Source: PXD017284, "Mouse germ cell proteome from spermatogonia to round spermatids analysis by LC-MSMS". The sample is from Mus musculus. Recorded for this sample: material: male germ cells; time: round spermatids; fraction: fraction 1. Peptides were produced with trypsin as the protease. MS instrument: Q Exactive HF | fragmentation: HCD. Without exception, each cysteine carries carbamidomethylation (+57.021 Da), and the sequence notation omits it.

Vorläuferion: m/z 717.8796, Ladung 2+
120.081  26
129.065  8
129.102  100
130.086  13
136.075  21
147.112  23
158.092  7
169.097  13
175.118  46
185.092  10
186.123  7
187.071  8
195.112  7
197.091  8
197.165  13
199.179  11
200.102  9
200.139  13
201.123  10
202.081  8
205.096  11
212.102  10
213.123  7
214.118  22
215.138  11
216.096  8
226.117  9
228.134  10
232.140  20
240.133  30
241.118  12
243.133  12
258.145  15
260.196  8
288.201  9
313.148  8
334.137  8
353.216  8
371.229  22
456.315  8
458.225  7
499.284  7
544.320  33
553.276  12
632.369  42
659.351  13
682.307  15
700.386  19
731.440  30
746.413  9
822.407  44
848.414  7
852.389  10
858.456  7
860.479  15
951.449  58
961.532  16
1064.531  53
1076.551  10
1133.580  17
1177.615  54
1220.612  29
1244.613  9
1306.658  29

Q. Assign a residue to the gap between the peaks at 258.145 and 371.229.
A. The observed gap, 113.084, agrees with the residue mass of leucine or isoleucine (L/I), 113.084.

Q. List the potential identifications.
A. KELLEYDLQQR (prob. 99%)

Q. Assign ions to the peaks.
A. 136.08 Imm-Y | 158.09 y1-NH3 | 175.12 y1 | 240.13 b2-H2O | 241.12 b2-NH3 | 258.15 b2 | 353.22 b3-H2O | 371.23 b3 | 544.32 y4 | 659.35 y5 | 822.41 y6 | 951.45 y7 | 1064.53 y8 | 1177.62 y9 | 1306.66 y10

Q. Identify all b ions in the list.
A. b2 and b3.

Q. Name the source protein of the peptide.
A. E3 ubiquitin-protein ligase UBR4 (Ubr4, A2AN08), residues 3823 to 3833.